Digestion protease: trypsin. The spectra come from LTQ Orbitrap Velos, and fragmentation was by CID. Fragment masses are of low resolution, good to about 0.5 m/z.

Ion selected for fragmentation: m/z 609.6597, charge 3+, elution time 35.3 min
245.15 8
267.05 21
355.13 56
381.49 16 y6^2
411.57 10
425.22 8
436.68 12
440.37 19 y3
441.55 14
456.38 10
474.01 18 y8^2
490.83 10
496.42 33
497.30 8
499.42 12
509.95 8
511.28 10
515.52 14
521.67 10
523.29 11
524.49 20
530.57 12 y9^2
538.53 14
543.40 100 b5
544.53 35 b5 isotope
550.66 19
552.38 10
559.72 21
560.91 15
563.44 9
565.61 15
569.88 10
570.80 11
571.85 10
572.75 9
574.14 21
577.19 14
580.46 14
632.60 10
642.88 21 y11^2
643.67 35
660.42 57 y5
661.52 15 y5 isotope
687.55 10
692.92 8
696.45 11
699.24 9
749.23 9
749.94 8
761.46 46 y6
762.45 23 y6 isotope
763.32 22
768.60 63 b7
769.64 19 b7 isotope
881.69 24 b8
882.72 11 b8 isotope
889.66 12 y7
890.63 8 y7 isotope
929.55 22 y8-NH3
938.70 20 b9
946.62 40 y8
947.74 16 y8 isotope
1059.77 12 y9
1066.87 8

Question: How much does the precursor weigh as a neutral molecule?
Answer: Evaluating 3 × (m/z − 1.00728) gives 1825.957 Da.

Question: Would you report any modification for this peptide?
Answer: No modifications to list.

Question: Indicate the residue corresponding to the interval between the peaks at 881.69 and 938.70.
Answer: With a residue mass of 57.02, glycine (G) matches the gap of 57.01.

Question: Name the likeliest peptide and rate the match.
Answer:
1) VRSTVPQLGQTGYHQR	high, 99%